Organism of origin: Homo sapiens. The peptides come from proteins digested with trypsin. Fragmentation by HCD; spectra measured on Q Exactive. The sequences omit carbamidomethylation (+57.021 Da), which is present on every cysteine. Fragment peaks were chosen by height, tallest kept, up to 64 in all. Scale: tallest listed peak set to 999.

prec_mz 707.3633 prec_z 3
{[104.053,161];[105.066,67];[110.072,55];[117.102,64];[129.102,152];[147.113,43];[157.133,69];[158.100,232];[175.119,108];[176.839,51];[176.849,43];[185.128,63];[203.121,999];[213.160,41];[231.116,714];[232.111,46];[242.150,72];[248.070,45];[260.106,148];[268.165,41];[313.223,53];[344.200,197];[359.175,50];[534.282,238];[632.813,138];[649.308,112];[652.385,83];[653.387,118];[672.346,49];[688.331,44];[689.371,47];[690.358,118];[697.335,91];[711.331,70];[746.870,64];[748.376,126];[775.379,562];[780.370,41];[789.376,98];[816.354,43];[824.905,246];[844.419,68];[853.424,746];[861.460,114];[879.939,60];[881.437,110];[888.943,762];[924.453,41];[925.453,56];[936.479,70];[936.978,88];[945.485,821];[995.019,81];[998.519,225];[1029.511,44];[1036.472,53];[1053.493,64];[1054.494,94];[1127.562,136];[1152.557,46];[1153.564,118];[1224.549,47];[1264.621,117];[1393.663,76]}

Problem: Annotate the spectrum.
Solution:
- y1 +K, 147.11
- y4 +CAR, 534.28
- y5 +D, 649.31
- y6 +V, 748.38
- y7 +L, 861.46
- y8 +H, 998.52
- y9 +E, 1127.56
- y10 +H, 1264.62
- y10^2, 632.81
- y11 +E, 1393.66
- y11^2, 697.34
- y12^2 +V, 746.87
- y13^2 +G, 775.38
- y15^2 +GV, 853.42
- y16^2 +A, 888.94
- y17^2 +L, 945.49
- y18^2 +V, 995.02
- b2 +MV, 231.12
- b3 +L, 344.20
- y1-H2O, 129.10
- y11-H2O^2, 688.33
- y16-H2O^2, 879.94
- y17-H2O^2, 936.48
- y17-NH3^2, 936.98
- a2, 203.12
- int(LA-CO), 157.13
- int(LA), 185.13
- int(VL), 213.16
- int(LAG), 242.15
- M immonium, 104.05
- H immonium, 110.07

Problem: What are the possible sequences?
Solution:
1) MVLAGVGVEHEHLVDCARK: 99%